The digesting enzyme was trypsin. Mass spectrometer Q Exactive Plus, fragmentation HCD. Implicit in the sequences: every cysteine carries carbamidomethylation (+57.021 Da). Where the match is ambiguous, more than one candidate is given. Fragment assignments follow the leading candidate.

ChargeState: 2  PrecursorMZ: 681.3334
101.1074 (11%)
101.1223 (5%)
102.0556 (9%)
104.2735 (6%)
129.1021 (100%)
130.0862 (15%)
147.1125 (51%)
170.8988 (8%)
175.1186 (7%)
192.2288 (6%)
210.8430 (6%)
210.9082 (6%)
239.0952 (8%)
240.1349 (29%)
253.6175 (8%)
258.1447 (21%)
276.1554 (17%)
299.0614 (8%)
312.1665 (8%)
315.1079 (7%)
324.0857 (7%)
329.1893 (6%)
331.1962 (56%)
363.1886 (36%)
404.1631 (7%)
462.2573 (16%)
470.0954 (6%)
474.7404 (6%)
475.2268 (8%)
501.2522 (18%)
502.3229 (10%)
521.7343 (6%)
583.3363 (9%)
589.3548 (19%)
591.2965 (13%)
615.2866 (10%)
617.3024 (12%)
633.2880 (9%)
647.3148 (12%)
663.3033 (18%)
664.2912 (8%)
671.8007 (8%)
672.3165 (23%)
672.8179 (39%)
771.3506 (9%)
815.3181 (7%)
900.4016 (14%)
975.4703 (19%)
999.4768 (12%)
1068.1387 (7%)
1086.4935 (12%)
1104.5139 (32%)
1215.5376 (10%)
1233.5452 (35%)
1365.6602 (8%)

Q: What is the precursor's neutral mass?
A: M = (m/z − 1.00728) × 2 = 1360.652 Da.

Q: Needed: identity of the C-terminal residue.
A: Lysine, symbol K.

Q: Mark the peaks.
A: 147.1125 y1 +K, 276.1554 y2 +E, 363.1886 y3 +S, 462.2573 y4 +V, 591.2965 y5 +E, 975.4703 y9, 1104.5139 y10 +E, 1233.5452 y11 +E, 258.1447 b2 +KE, 771.3506 b7, 900.4016 b8 +E, 999.4768 b9 +V, 1086.4935 b10 +S, 1215.5376 b11 +E, 129.1021 y1-H2O, 130.0862 y1-NH3, 240.1349 b2-H2O, 101.1074 a1, 672.3165 p-H2O^2, 672.8179 p-NH3^2, 102.0556 imm. E

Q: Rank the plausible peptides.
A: {"KEEGNNVEVSEK": 0.99}

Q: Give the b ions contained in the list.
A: b2, b7, b8, b9, b10 and b11.

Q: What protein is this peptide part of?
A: PH domain-containing protein (Mp_3g16960, A0AAF6B1M9), residues 403 to 414; it is shared, with other genes numbering 1.